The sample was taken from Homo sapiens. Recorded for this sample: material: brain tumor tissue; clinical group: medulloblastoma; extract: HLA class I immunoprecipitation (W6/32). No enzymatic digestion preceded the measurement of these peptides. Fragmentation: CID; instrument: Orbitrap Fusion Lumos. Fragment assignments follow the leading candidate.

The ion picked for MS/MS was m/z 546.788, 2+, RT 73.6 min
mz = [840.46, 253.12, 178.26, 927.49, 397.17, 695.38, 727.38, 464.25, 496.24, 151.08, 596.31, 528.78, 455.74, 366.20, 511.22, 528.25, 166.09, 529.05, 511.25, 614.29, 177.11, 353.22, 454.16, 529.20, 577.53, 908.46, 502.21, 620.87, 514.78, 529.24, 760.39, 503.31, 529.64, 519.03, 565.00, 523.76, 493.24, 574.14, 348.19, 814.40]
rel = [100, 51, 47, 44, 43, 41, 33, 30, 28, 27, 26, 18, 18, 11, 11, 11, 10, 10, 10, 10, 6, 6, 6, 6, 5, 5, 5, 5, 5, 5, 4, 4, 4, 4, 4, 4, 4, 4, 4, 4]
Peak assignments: y1 (166.09); y2 (253.12); y3-18 (348.19); y3 (366.20); b8-17^2 (455.74); b8^2 (464.25); b5 (614.29); b6 (727.38); b7 (840.46); b8 (927.49)
Suggested sequence: DERVNLLSF [more likely than not] or KQNQDLLSF [less likely]
Different peptides fit this precursor.